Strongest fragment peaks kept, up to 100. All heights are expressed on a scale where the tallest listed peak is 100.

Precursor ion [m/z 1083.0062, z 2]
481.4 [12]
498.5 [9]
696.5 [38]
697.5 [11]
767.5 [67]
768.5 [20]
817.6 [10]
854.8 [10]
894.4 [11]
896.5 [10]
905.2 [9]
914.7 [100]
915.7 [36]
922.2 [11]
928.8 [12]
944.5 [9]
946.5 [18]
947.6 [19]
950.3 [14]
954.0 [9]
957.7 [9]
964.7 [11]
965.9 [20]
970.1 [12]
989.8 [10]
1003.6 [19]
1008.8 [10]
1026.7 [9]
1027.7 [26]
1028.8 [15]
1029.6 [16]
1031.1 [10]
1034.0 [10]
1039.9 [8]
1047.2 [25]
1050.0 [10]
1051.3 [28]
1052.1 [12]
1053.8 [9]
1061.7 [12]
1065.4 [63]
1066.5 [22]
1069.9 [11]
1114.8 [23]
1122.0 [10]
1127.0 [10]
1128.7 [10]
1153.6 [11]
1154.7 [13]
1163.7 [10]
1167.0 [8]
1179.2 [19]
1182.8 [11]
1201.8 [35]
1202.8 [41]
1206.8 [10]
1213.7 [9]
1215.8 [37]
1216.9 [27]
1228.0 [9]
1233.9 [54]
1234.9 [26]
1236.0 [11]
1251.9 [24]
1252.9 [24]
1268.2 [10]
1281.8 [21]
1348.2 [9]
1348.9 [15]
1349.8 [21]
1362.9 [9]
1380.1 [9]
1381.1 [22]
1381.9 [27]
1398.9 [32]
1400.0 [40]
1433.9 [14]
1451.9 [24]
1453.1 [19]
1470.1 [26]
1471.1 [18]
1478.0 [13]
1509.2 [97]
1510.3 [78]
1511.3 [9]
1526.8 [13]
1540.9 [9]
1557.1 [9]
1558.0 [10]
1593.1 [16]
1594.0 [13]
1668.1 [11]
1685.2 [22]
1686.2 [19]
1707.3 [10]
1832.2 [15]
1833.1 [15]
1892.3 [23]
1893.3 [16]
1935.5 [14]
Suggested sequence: TASTVIDEFSSLFASQFGSGN
Match confidence: very high, 99%
Modifications: none
Calculated monoisotopic mass: 2163.9960 Da
Error: +0.8 ppm
Bond coverage: 9 of 20
Cleavage: one end was not made by the enzyme
Stretches of unproven order: T1-E8, S15-Q16, G18-N21
Fragment annotation: y5 481.4, y7 696.5, y8 767.5, y9 914.7, y10 1027.7, y11 1114.8, y12 1201.8, y13 1348.9, b8 817.6, b9 964.7, b12 1251.9, b13 1398.9, b14 1470.1, b17 1832.2, b12-H2O 1233.9, b14-H2O 1451.9, y7 13C 697.5, y8 13C 768.5, y9 13C 915.7, y10 13C 1028.8, b12-H2O 13C 1234.9, b14-H2O 13C 1453.1, b14 13C 1471.1, b17 13C 1833.1

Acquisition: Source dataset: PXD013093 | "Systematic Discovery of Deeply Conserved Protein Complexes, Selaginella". The sample derives from Selaginella moellendorffii. The sample: run type: fraction series; material: green tissue; extract: native protein extract, size exclusion chromatography; fraction: SEC fraction 23. Enzymatic digestion was performed using trypsin. For these measurements the instrument was Orbitrap Fusion Lumos. Fragment tolerance: 0.5 m/z.